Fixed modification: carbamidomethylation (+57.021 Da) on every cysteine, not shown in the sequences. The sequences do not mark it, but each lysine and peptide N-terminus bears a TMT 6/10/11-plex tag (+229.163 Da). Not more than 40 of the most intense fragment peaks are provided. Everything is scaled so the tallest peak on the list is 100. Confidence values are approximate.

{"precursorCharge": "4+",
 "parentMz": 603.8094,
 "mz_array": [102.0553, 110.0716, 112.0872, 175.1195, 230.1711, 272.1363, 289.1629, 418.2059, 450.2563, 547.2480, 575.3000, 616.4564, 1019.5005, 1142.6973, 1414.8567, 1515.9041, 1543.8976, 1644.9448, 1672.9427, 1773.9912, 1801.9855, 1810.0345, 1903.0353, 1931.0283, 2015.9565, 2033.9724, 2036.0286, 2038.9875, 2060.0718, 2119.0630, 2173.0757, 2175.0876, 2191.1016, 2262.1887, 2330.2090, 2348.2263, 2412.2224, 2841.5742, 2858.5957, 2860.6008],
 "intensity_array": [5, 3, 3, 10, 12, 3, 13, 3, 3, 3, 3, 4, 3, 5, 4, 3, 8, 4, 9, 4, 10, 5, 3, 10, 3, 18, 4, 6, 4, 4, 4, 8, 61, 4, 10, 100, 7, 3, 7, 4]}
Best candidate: M[+15.9949]KKEEEEEEEENR
Certainty: probable
Modifications: oxidation on M1
Formula: C91[13C]12H169N22[15N]3O38S
Calculated mass: 2411.2095 Da
Precursor error: -0.4 ppm
Explained intensity: 28%
Backbone bonds with an ion: 5 of 12
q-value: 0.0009
Protein match: Protein FAM177A1 (FAM177A1, Q8N128)
Precursor neutral mass: 2411.208 Da
Peaks accounted for: [(102.0553, "imm(E)"), (112.0872, "imm(R-NH3)"), (175.1195, "y1"), (230.1711, "cleaved tag"), (272.1363, "y2-NH3"), (289.1629, "y2"), (418.2059, "y3"), (547.2480, "y4"), (1414.8567, "b6-CH4SO"), (1543.8976, "b7-CH4SO"), (1672.9427, "b8-CH4SO"), (1801.9855, "b9-CH4SO"), (1931.0283, "b10-CH4SO"), (2036.0286, "y12"), (2060.0718, "b11-CH4SO"), (2412.2224, "precursor")]

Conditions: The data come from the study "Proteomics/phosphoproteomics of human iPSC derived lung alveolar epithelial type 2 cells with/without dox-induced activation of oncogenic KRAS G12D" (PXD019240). The biological source of the sample is Homo sapiens. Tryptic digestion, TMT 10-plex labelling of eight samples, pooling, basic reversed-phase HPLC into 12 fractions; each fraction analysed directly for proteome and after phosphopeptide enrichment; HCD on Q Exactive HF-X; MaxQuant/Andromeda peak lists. Conditions of this sample: strain: iPSC line with NKX2-1 GFP and SFTPC tdTomato reporters; material: iPSC-derived alveolar epithelial type 2 cells; genotype: doxycycline-inducible KRAS G12D in AAVS1; extract: whole proteome; tmt mix: doxycycline vs vehicle. Enzyme used for proteolysis: trypsin. Tandem mass spectra were obtained on Q Exactive HF-X. Peaks come from MaxQuant's processed lists, in which most multiply charged fragments are given as 1+.